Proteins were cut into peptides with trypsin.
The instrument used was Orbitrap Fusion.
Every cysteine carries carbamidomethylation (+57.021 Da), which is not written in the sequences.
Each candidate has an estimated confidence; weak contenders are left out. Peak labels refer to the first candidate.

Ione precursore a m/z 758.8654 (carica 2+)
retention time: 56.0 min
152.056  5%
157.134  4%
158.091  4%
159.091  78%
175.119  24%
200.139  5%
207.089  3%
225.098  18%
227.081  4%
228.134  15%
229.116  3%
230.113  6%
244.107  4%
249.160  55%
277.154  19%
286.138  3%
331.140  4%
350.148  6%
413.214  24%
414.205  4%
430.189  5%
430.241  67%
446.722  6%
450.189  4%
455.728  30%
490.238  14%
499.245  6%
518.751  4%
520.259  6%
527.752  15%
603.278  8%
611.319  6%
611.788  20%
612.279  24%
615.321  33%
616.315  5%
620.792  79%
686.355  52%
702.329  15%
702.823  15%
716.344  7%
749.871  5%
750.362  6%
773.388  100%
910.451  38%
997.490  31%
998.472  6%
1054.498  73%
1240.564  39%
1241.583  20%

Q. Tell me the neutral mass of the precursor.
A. In daltons, 1515.716, from (m/z − 1.00728) × 2.

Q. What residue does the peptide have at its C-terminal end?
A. Arginine (R).

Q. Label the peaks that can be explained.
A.
158.091	y(1)-NH3
159.091	W immonium
175.119	y(1)
207.089	internal SH-H2O
225.098	internal SH
244.107	internal WG
249.160	a(2)
277.154	b(2)
331.140	internal WGS
350.148	internal YW
413.214	y(4)-NH3
430.241	y(4)
446.722	y(9)-H2O(2+)
455.728	y(9)(2+)
490.238	y(10)-H2O(2+)
499.245	y(10)(2+)
518.751	y(11)-H2O(2+)
520.259	b(4)
527.752	y(11)(2+)
611.788	y(12)-H2O(2+)
612.279	b(12)-H2O(2+)
615.321	y(6)
620.792	y(12)(2+)
686.355	y(7)
702.329	y(13)(2+)
749.871	parent-H2O(2+)
750.362	parent-NH3(2+)
773.388	y(8)
910.451	y(9)
997.490	y(10)
1054.498	y(11)
1240.564	y(12)
1241.583	b(12)

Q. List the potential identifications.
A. LYWGSHSAGQPGTR (prob. 99%)